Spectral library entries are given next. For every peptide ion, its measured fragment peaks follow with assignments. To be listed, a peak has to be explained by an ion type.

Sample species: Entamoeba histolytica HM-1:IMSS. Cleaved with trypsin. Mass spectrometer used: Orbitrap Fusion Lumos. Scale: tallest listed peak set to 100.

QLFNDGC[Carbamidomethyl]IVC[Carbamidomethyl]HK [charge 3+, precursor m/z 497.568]
214.155	39% "a2"
218.060	10% "int(GC[Carbamidomethyl])"
224.140	21% "b2-H2O"
225.124	9% "b2-NH3"
230.077	19% "int(ND)"
242.150	10% "b2"
262.119	17% "int(FN)"
266.161	26% "y2-H2O"
272.139	10% "y4 2+"
284.172	61% "y2"
298.097	26% "int(C[Carbamidomethyl]H)"
333.086	9% "int(DGC[Carbamidomethyl])"
389.215	9% "b3"
397.165	15% "int(VC[Carbamidomethyl]H)"
408.696	10% "y6 2+"
426.193	9% "y3-H2O"
437.207	23% "y7 2+"
444.203	80% "y3"
485.251	23% "b4-H2O"
494.721	16% "y8 2+"
543.230	10% "y9-NH3 2+"
543.272	100% "y4"
551.743	23% "y9 2+"
600.277	21% "b5-H2O"
625.275	11% "y10 2+"
656.356	59% "y5"
657.299	24% "b6-H2O"
816.385	18% "y6"
873.406	29% "y7"
988.433	25% "y8"
1102.479	9% "y9"
Confidence: 99%

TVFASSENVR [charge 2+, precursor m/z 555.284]
120.081	35% "Imm-F"
158.092	2% "y1-NH3"
173.128	100% "a2"
175.119	9% "y1"
183.113	3% "b2-H2O"
191.118	14% "int(FA-CO)"
201.123	37% "b2"
219.113	9% "int(FA)"
244.093	1% "int(EN)"
306.145	1% "int(FAS)"
348.192	5% "b3"
371.203	2% "y3-NH3"
388.230	5% "y3"
446.220	2% "y8-H2O 2+"
604.304	11% "y5"
673.326	2% "y6-H2O"
691.336	48% "y6"
744.364	2% "y7-H2O"
762.373	42% "y7"
891.430	4% "y8-H2O"
892.418	3% "y8-NH3"
909.441	93% "y8"
Confidence: 99%

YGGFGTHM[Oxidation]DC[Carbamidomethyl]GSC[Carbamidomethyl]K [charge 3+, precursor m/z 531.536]
193.097	44% "a2"
221.092	51% "b2"
278.113	21% "b3"
307.144	45% "y2"
394.177	11% "y3"
451.199	14% "y4"
473.679	41% "y8-CH4SO 2+"
505.677	25% "y8 2+"
552.713	29% "y10-CH4SO 2+"
584.714	24% "y10 2+"
611.228	42% "y5"
654.759	31% "y12-CH4SO 2+"
683.268	100% "y13-CH4SO 2+"
686.758	24% "y12 2+"
715.268	62% "y13 2+"
726.252	29% "y6"
809.290	43% "y7-CH4SO"
873.289	19% "y7"
946.351	27% "y8-CH4SO"
1010.345	14% "y8"
Confidence: 99%